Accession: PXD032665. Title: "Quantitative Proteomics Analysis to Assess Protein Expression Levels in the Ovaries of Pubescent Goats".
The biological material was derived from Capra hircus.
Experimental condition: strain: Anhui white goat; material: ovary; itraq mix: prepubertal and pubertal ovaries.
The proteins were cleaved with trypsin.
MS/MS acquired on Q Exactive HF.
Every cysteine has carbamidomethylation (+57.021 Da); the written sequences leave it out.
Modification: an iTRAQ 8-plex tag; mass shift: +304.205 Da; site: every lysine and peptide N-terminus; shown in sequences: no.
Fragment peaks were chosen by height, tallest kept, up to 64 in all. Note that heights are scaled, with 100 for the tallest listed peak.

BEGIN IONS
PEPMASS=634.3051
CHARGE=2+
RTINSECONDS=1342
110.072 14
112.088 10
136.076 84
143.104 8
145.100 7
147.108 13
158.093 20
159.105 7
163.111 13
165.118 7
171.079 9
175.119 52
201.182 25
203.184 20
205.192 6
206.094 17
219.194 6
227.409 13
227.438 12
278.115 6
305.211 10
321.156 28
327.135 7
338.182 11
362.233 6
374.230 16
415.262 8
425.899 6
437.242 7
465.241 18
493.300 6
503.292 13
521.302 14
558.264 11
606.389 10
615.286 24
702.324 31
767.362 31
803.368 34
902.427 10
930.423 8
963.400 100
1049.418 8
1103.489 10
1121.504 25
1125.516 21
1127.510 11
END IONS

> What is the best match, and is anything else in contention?
CTSGGYYR 0.99

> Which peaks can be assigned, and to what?
112.088 imm(R-NH3) | 136.076 imm(Y) | 158.093 y(1)-NH3 | 175.119 y(1) | 305.211 intact tag | 321.156 y(2)-NH3 | 327.135 internal YY | 338.182 y(2) | 437.242 a(1) | 465.241 b(1) | 558.264 y(4) | 615.286 y(5) | 702.324 y(6) | 767.362 b(5) | 803.368 y(7) | 902.427 a(6) | 930.423 b(6)

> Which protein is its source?
Methylthioribulose-1-phosphate dehydratase (APIP, A0A452G4N6), residues 147 to 154.